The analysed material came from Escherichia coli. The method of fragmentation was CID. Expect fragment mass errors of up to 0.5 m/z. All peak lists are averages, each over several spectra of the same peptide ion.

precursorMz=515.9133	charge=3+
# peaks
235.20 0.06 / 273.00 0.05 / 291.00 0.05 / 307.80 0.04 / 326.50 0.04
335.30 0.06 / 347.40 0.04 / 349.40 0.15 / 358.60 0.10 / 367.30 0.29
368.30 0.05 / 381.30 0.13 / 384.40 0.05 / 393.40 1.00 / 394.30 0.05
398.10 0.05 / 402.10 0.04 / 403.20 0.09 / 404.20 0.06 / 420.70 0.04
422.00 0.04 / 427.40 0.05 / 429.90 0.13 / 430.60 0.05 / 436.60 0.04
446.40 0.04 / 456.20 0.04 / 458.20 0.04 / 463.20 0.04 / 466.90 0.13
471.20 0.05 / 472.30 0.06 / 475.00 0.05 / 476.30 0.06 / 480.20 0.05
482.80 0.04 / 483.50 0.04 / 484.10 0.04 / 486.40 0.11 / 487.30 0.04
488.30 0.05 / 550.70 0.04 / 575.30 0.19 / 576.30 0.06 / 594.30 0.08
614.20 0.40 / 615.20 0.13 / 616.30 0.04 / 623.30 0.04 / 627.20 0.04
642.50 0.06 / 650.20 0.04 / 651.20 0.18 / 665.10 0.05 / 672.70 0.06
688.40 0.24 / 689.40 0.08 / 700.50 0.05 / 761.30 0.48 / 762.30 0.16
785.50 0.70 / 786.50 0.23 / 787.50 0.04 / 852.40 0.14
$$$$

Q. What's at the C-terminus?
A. K (lysine).

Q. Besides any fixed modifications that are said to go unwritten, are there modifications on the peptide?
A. Reportable modification: yes; oxidation on M5.

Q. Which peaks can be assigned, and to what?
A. 575.30 (y5) | 688.40 (y6 +L) | 785.50 (y7 +P) | 393.40 (y7(2+)) | 466.90 (y8(2+) +F) | 614.20 (b5) | 761.30 (b6 +F) | 381.30 (b6(2+)) | 429.90 (b7(2+) +P) | 486.40 (b8(2+) +L) | 550.70 (b9(2+) +E) | 576.30 (y5 isotope) | 689.40 (y6 isotope) | 762.30 (b6 isotope) | 786.50 (y7 isotope)

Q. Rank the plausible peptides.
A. VHDDM[Oxidation]FPLEEVAK
Assignment confidence: very high, 98%
Runners-up: n/a

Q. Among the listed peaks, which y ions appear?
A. y5, y6, y7 and y8.

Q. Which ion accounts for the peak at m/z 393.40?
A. m/z: 393.40 | Ion: y7(2+) | Description: the last 7 residues (PLEEVAK), charge 2+

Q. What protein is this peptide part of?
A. Exodeoxyribonuclease III (xthA, P09030), residues 37 to 49.

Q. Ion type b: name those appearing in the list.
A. b5, b6, b7, b8 and b9.